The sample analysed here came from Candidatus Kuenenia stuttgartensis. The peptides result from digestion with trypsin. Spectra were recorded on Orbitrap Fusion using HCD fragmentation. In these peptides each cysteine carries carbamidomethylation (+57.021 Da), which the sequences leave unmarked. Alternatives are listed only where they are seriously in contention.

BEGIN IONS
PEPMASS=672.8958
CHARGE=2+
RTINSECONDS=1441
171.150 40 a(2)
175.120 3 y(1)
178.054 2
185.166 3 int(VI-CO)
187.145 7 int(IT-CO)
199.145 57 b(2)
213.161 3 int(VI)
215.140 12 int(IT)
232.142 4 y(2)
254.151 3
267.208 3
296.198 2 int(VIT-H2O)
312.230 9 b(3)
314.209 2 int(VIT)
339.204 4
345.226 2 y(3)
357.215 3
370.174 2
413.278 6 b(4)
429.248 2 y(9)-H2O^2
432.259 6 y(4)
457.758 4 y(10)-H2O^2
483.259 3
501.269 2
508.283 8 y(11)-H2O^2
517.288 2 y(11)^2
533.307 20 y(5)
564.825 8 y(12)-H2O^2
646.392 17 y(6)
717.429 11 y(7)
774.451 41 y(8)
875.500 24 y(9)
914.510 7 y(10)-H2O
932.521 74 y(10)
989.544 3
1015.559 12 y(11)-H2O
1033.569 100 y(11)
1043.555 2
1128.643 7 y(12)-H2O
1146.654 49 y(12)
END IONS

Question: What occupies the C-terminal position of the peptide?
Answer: Arginine, written R.

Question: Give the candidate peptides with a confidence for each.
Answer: VVITGTGAITSLGR
Chance of being right: 99%
Other candidates: -

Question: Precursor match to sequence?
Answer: From the calculated m/z, 672.8959, an error of -0.2 ppm follows.

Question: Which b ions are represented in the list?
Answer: b2, b3 and b4.

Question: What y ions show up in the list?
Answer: y1, y2, y3, y4, y5, y6, y7, y8, y9, y10, y11 and y12.